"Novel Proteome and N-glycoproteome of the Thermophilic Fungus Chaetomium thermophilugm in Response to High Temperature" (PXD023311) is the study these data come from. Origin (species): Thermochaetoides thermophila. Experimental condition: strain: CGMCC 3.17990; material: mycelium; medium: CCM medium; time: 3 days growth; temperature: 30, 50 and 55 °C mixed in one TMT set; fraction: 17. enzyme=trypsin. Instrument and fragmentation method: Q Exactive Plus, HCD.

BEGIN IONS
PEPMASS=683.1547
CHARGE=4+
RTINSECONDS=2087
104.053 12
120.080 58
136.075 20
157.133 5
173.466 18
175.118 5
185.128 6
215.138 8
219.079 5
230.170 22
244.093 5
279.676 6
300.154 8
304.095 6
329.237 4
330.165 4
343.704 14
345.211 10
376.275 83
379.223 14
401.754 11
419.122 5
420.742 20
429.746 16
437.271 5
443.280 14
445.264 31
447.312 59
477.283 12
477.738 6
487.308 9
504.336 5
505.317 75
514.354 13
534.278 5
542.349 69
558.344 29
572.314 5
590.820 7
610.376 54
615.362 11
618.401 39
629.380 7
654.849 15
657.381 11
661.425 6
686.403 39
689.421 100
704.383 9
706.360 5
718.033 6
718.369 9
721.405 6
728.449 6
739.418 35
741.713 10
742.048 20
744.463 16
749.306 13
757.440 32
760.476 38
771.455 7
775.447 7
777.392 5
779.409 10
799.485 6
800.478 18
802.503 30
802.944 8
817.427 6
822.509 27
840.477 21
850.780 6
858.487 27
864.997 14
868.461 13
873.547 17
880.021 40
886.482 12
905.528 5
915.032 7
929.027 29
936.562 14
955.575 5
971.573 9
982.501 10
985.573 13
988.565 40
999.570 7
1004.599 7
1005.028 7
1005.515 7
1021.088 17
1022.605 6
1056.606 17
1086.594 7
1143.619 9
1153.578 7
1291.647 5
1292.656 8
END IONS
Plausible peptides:
1. (tmt)-NTLQATLDGVK(tmt)EQLAALEK(tmt) | near certain, 99%
Elemental formula: C112[13C]12H212N27[15N]3O37 | Calculated monoisotopic mass: 2728.5943 Da | Precursor mass error: -1.7 ppm | Explained intensity: 43% | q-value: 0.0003 | Taxon: Chaetomium thermophilum | Measured neutral mass: 2728.590 Da | Order not shown by the fragments: N1-T2
Fragment ions: 157.133 = internal LA-CO | 185.128 = internal LA | 215.138 = internal TL | 230.170 = intact tag | 330.165 = internal TLD | 376.275 = y1 | 445.264 = b2 | 487.308 = y2-H2O | 505.317 = y2 | 514.354 = internal GVK(tmt) | 558.344 = b3 | 615.362 = internal K(tmt)EQ | 618.401 = y3 | 629.380 = internal DGVK(tmt) | 686.403 = b4 | 728.449 = internal K(tmt)EQL | 744.463 = y9^2 | 757.440 = b5 | 760.476 = y5 | 800.478 = b11^2 | 822.509 = y11^2 | 840.477 = b6-H2O | 858.487 = b6 | 864.997 = b12^2 | 880.021 = y12^2 | 929.027 = b13^2 | 936.562 = y13^2 | 971.573 = b7 | 985.573 = b14^2 | 1021.088 = b15^2 | 1022.605 = y15^2 | 1056.606 = b16^2 | 1086.594 = b8 | 1143.619 = b9
Probable co-eluting peptide: (tmt)-VNVFLADMGDFASM(ox)NEEYAK(tmt)/4 at m/z 682.08, with 443.280 = b2 | 447.312 = y2 | 542.349 = b3 | 610.376 = y3 | 689.421 = b4 | 739.418 = y4 | 802.503 = b5 | 868.461 = y5 | 982.501 = y6 | 988.565 = b7 | 1291.647 = b10